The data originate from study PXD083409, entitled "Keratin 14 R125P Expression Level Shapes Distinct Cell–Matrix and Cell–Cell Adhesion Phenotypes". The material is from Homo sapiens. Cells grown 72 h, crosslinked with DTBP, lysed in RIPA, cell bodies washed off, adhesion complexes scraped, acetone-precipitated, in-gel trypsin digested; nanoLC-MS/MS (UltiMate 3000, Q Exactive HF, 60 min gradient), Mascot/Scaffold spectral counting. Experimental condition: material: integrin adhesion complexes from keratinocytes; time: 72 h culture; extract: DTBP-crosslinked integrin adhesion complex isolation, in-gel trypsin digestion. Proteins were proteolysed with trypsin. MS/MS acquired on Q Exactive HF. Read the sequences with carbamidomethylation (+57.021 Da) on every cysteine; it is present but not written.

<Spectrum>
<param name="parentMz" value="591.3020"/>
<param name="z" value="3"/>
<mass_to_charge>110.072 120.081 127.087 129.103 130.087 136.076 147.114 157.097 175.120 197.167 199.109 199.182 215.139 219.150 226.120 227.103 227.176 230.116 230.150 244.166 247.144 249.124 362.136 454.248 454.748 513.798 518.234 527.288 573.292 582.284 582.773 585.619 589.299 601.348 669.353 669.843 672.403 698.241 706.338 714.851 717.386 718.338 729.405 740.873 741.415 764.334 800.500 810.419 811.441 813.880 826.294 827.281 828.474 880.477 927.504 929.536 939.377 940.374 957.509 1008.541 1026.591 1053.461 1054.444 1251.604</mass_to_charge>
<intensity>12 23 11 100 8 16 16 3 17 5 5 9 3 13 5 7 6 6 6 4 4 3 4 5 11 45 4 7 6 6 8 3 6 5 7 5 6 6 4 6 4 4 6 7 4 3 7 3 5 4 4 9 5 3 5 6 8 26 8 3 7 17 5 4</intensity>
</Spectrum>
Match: YKTQYEELKAQQDK
ID confidence: 0.90
Modifications: none | Elemental formula: C78H122N20O27 | Monoisotopic mass: 1770.8788 Da | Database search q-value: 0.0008 | From protein: Nucleoprotein TPR (TPR, P12270) | Position in protein: 1441-1454 | Precursor neutral mass: 1770.884 Da
Peaks accounted for: 129.103 y1-H2O, 130.087 y1-NH3, 136.076 imm(Y), 147.114 y1, 585.619 precursor-NH3+++, 589.299 y5, 717.386 y6, 740.873 y12++, 1251.604 y10